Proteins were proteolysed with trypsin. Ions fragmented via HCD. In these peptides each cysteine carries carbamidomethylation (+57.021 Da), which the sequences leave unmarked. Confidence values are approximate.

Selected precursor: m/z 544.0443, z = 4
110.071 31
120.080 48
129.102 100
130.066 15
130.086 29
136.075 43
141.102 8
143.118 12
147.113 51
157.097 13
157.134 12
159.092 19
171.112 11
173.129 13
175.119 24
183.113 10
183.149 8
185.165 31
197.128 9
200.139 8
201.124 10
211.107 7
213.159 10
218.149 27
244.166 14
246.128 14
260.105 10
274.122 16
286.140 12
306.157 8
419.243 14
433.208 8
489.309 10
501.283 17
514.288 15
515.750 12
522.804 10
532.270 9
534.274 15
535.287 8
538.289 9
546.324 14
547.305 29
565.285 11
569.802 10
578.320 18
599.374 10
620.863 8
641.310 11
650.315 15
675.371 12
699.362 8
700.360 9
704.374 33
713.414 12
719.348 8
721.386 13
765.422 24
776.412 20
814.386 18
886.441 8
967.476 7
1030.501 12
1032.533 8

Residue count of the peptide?
Peptide length = 18 residues.

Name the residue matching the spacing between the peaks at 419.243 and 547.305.
For a gap of 128.062, the match is glutamine (Q), with residue mass 128.059.

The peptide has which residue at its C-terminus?
Arginine, symbol R.

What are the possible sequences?
#1 MRVVLNKADQIETQQLMR [confident]

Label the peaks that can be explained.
[(175.119, "y1"), (306.157, "y2"), (419.243, "y3"), (514.288, "b9^2"), (547.305, "y4"), (565.285, "y9-17^2"), (569.802, "b10-17^2"), (578.320, "b10^2"), (599.374, "b5"), (675.371, "y5"), (713.414, "b6"), (776.412, "y6")]

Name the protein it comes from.
EH domain-containing protein 3 (EHD3, Q9NZN3, Homo sapiens), residues 214 to 231 (other genes whose proteins hold it: 1).

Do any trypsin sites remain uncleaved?
After R2 and K7; 2 in total.

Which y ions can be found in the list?
y1, y2, y3, y4, y5 and y6.